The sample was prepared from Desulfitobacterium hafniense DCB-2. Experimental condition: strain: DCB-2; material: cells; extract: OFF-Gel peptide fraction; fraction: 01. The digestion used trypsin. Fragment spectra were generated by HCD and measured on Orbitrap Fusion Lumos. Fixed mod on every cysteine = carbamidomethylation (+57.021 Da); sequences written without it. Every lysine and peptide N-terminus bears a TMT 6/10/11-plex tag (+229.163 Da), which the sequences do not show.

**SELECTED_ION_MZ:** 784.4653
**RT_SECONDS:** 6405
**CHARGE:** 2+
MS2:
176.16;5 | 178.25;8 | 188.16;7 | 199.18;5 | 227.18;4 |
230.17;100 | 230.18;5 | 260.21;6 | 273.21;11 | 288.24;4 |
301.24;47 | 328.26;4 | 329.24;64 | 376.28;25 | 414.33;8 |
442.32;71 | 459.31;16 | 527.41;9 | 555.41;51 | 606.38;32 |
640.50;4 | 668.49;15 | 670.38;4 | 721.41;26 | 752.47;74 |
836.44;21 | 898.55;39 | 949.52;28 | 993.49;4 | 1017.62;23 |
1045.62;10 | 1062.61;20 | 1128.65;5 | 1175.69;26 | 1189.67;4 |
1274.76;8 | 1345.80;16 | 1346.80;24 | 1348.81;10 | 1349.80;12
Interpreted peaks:
376.28,y_1 +K
670.38,y_3 +FM(ox)
329.24,b_1 +V
442.32,b_2 +L
555.41,b_3 +I
668.49,b_4 +I
898.55,b_6 +DD
1045.62,b_7 +F
459.31,y_2-CH4SO
606.38,y_3-CH4SO
721.41,y_4-CH4SO
836.44,y_5-CH4SO
949.52,y_6-CH4SO
1062.61,y_7-CH4SO
1175.69,y_8-CH4SO
1128.65,b_8-CH4SO
301.24,a_1
414.33,a_2
527.41,a_3
640.50,a_4
1017.62,a_7
752.47,precursor-CH4SO++
199.18,int(LI-CO)
227.18,int(LI)
230.17,intact tag
Potential peptides:
- VLIIDDFM(ox)K (near certain)
PTMs: oxidation on M8; Formula: C67[13C]8H124N12[15N]2O19S; Theoretical neutral mass: 1566.9097 Da; Explained intensity: 85%; Backbone bonds with an ion: 7 of 8; Organism: Desulfitobacterium hafniense; Measured neutral mass: 1566.916 Da; Order not shown by the fragments: none